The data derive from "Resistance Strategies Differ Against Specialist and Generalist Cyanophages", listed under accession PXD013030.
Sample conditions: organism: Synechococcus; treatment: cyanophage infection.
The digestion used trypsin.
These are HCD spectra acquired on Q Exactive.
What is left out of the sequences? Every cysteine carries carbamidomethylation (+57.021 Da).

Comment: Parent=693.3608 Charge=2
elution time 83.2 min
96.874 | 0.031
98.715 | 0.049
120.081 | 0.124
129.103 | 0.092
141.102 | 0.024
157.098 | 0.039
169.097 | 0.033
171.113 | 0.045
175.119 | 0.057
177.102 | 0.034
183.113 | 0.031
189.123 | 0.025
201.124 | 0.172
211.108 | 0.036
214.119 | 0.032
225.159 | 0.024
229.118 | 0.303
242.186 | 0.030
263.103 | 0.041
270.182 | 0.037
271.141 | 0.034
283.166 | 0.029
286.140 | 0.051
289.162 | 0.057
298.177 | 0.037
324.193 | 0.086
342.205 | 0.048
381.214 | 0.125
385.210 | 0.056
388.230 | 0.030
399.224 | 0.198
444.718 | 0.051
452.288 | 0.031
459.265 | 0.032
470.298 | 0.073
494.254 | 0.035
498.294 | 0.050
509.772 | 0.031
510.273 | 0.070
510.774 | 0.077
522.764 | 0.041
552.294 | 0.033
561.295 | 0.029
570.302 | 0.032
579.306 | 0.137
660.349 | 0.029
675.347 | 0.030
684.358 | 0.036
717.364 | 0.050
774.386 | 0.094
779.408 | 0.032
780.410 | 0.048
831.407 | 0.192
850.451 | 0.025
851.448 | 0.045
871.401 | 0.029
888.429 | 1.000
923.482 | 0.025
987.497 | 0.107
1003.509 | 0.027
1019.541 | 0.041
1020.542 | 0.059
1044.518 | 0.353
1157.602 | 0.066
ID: EVIGVGGGGSNAVNR, 99%
Chemical formula: C56H96N20O21
Precursor mass error: +0.8 ppm
Share of listed intensity explained: 76%
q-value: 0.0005
Measured neutral mass: 1384.707 Da
Peptide ends: one end was not made by the enzyme
Residues the ladder does not order: E1-V2, S10-N11
Ions assigned:
internal GV-CO 129.103
internal GV 157.098
internal IG 171.113
y1 175.119
a2 201.124
b2-H2O 211.108
internal VN 214.119
b2 229.118
internal VIG 270.182
internal GVGG 271.141
y2 289.162
b3-H2O 324.193
b3 342.205
b4-H2O 381.214
y3 388.230
b4 399.224
y10(2+) 444.718
y4 459.265
a5 470.298
y11(2+) 494.254
b5 498.294
y12(2+) 522.764
y13-H2O(2+) 570.302
y13(2+) 579.306
y6 660.349
prec-H2O(2+) 684.358
y7 717.364
y8 774.386
y9 831.407
y10-NH3 871.401
y10 888.429
y11 987.497
y12 1044.518
y13 1157.602